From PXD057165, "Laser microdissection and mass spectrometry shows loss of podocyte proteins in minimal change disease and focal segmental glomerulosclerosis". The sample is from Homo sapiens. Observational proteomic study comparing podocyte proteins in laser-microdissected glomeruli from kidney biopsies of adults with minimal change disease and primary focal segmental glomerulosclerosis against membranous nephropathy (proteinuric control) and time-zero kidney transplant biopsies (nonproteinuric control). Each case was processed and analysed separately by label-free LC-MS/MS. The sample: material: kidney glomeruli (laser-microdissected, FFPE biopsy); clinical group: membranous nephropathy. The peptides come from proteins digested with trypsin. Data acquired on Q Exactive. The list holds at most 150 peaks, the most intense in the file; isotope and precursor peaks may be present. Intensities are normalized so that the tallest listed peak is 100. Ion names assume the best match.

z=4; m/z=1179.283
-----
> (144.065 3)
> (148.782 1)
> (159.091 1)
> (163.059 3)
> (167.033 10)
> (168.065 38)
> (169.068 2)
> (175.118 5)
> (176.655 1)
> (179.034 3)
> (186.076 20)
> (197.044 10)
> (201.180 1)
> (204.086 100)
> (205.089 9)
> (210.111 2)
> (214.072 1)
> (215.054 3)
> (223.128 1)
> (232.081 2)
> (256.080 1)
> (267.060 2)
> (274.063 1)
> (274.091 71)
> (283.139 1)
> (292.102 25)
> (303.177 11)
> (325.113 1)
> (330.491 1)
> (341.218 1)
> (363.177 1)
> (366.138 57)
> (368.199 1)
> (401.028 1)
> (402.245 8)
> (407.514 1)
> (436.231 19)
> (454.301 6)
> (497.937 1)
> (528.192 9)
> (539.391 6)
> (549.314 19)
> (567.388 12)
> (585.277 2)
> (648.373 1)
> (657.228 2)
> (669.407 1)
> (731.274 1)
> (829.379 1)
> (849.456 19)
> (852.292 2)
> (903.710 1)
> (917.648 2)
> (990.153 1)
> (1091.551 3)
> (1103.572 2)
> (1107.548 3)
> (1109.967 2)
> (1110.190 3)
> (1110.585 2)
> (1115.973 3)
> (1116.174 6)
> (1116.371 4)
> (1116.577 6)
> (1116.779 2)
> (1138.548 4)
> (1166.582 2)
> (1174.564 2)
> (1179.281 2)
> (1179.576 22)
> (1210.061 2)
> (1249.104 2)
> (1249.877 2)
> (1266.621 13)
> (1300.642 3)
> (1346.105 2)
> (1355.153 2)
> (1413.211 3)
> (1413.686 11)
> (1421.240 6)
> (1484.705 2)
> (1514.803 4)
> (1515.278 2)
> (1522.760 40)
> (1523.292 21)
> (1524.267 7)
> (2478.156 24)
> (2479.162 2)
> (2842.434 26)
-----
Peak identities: HexNAc oxonium = 204.086; NeuAc-H2O oxonium = 274.091; HexHexNAc oxonium = 366.138; Y1++ = 1522.760; HexNAc-2H2O oxonium = 168.065; NeuAc oxonium = 292.102; HexNAc-H2O oxonium = 186.076; y(4) = 549.314; y(7) = 849.456; y(11) = 1266.621; b(6) = 567.388; y(2) = 303.177; y(12) = 1413.686; Hex2HexNAc oxonium = 528.192; HexNAc oxonium M+1 = 205.089; y(3) = 402.245; Y0++ = 1421.240; a(6) = 539.391; b(5) = 454.301; y(1) = 175.118; HexNAc fragment oxonium = 144.065; HexHexNAcNeuAc oxonium = 657.228; HexNAc-2H2O oxonium M+1 = 169.068; precursor++++ = 1179.281; internal-LLGG = 341.218
Putative peptide: LLLGGLPESGTIYN[+1872.6505]FSGC[+57.0215]ISNVFVQR 0.90
Molecular formula: C199H317N37O91S; Explained intensity: 66%; Bonds covered: 9 of 25; Organism: Homo sapiens